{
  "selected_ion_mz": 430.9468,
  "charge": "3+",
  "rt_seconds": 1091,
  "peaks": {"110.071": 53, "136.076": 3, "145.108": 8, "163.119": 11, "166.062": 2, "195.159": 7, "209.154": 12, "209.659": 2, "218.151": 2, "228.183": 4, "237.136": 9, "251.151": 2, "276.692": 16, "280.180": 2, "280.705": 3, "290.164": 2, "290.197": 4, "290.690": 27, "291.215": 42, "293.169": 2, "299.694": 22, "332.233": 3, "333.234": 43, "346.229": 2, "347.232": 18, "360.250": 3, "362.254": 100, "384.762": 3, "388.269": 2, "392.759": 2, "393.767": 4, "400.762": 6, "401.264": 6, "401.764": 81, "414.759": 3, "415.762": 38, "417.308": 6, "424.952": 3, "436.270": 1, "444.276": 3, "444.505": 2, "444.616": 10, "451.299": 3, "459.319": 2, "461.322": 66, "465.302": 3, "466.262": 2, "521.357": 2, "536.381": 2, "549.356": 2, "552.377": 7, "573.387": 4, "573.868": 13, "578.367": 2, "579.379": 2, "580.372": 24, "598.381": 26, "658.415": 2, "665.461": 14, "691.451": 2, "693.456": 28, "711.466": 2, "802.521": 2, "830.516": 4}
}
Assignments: 291.215 is y_1 +K[iTRAQ4plex], 362.254 is y_2 +A, 461.322 is y_3 +V, 598.381 is y_4 +H, 299.694 is y_4 2+, 711.466 is y_5 +I, 417.308 is b_1 +[iTRAQ4plex]-K[iTRAQ4plex], 580.372 is b_2 +Y, 290.690 is b_2 2+, 693.456 is b_3 +I, 347.232 is b_3 2+, 830.516 is b_4 +H, 415.762 is b_4 2+, 552.377 is a_2, 665.461 is a_3, 802.521 is a_4, 237.136 is internal-HV, 251.151 is internal-IH, 110.071 is H immonium, 136.076 is Y immonium, 145.108 is intact tag
Best candidate: [iTRAQ4plex]-K[iTRAQ4plex]YIHVAK[iTRAQ4plex]
Chance of being right: 99%
Runners-up: n/a
PTMs: an iTRAQ 4-plex tag on the N-terminus, an iTRAQ 4-plex tag on K1 and an iTRAQ 4-plex tag on K7
Molecular formula: C53[13C]9H103N14[15N]3O12
Theoretical neutral mass: 1289.8185 Da
Intensity explained: 64%
Bond coverage: 6 of 6
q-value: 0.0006
Taxon: Homo sapiens

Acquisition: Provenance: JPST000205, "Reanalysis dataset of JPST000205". The material is from Homo sapiens. The sample: strain: HCT116; material: cells; health: colorectal cancer; itraq mix: metastatic clone (116, 117) vs non-metastatic parent clone (114, 115). Proteolysis was carried out with trypsin. Instrument: LTQ Orbitrap Velos.